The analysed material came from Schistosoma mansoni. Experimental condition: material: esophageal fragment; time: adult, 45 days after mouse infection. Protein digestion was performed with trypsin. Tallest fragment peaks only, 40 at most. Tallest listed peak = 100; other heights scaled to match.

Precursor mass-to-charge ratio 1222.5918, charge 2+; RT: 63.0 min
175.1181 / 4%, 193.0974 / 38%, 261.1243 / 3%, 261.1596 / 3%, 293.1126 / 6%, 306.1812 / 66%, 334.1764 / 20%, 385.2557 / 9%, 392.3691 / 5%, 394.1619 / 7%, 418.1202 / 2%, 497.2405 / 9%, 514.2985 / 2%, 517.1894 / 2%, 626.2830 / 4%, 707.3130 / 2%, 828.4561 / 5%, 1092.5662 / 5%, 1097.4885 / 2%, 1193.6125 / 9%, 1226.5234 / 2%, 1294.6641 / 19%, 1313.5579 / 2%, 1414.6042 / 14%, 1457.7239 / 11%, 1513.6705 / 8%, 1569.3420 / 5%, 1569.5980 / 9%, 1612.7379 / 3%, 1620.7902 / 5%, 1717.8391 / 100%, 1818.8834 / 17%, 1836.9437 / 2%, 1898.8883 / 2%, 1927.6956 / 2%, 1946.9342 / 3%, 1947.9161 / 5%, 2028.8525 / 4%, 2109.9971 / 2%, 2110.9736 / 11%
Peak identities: y_1 +R (175.1181) | y_3 +PI (385.2557) | y_4 +E (514.2985) | y_7 +SNI (828.4561) | y_9 +TY (1092.5662) | y_10 +T (1193.6125) | y_11 +T (1294.6641) | y_12 +Y (1457.7239) | y_13 +Y (1620.7902) | y_14 +P (1717.8391) | y_15 +T (1818.8834) | y_16 +E (1947.9161) | y_17 +Y (2110.9736) | b_2 +(cam)-YI (334.1764) | b_3 +Y (497.2405) | b_4 +E (626.2830) | a_1 (193.0974) | a_2 (306.1812) | internal-PY (261.1243) | internal-YE (293.1126) | internal-YET (394.1619)
Putative peptide: (cam)-YIYETPYYTTTYSNIEPIR
Confidence in the match: moderate, 70%